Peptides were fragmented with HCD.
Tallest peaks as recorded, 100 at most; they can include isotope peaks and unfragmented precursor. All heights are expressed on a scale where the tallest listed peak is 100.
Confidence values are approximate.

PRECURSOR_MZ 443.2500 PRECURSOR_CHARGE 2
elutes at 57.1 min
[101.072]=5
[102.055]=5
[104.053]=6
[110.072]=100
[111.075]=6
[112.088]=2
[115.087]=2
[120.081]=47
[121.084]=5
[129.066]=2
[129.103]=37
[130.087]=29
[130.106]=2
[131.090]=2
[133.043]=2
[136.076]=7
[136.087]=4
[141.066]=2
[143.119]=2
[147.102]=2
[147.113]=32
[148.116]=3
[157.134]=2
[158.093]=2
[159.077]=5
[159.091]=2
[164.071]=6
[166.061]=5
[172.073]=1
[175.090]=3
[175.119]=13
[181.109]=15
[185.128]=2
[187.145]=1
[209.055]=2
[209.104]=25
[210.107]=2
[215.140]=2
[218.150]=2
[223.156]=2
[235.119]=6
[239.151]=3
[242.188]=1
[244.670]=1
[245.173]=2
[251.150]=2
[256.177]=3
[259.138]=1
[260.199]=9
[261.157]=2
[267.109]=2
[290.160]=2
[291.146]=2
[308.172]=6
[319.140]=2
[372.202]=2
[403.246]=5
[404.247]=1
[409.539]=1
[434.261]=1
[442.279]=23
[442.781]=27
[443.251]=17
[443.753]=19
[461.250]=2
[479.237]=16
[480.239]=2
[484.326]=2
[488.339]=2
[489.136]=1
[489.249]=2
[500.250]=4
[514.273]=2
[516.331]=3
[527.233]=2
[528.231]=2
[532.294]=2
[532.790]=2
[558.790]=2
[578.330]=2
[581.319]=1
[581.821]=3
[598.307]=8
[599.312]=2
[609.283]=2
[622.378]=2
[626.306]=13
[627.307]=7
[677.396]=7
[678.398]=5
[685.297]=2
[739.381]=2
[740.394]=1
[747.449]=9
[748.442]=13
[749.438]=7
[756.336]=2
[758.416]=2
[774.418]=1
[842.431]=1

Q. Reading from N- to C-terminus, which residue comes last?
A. Lysine, symbol K.

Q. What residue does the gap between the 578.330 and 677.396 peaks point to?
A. The interval measures 99.066 and matches valine (V), residue mass 99.068.

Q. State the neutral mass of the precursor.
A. Neutral mass = 2 × (m/z − 1.00728) = 884.485 Da.

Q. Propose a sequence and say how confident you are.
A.
- HAVNGFLK, 99%

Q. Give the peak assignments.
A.
110.072 → Imm-H
111.075 → Imm-H M+1
120.081 → Imm-F
121.084 → Imm-F M+1
129.103 → y1-H2O
130.087 → y1-NH3
130.106 → y1-H2O M+1
131.090 → y1-NH3 M+1
147.113 → y1
148.116 → y1 M+1
172.073 → int(NG)
181.109 → a2
209.104 → b2
210.107 → b2 M+1
242.188 → y2-H2O
260.199 → y2
290.160 → b3-H2O
308.172 → b3
319.140 → int(NGF)
443.251 → precursor++
443.753 → precursor++ M+1
479.237 → b5
480.239 → b5 M+1
578.330 → y5
598.307 → a6
599.312 → a6 M+1
609.283 → b6-NH3
626.306 → b6
627.307 → b6 M+1
677.396 → y6
678.398 → y6 M+1
739.381 → b7
748.442 → y7